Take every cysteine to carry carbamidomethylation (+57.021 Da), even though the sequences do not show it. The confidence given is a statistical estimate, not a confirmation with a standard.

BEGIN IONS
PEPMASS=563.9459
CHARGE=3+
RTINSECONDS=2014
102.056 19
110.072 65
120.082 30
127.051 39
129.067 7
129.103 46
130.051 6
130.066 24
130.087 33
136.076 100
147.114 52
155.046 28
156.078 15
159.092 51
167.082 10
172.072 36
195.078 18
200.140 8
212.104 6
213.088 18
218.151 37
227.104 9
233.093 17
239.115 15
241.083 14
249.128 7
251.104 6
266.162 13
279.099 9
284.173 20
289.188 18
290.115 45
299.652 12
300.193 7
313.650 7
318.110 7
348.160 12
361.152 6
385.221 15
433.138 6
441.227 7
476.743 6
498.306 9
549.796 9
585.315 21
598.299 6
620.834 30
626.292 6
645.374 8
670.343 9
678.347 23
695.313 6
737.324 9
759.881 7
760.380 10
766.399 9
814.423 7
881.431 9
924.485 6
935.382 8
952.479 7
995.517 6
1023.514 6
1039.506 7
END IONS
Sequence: GNYDAAQRGPGGAWAAK
ID confidence: confident
Mods: none; Monoisotopic mass: 1688.8019 Da; Precursor error: +8.2 ppm; Explained intensity: 49%; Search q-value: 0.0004; Precursor neutral mass: 1688.816 Da; Residues whose order the peaks leave open: G1-N2, Q7-R8, G9-W14
Peak identities: y1 at 147.114, y2 at 218.151, y3 at 289.188, y9 at 814.423, y11^2 at 549.796, y12^2 at 585.315, y13^2 at 620.834, y14^2 at 678.347, y15^2 at 759.881, b2 at 172.072, y1-18 at 129.103, y1-17 at 130.087, y2-18 at 200.140, b2-17 at 155.046, b3-17 at 318.110, b4-17 at 433.138, internal GA at 129.067, internal GPG at 212.104, internal YD-28 at 251.104, internal YD at 279.099, Imm-Y at 136.076, Imm-W at 159.092, y15^2+i at 760.380

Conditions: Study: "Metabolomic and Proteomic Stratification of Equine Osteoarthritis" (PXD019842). This one is from Equus caballus. Sample conditions: material: synovial fluid; extract: ProteoMiner depleted. Proteolysis was carried out with trypsin. The mass spectrometer was Q Exactive.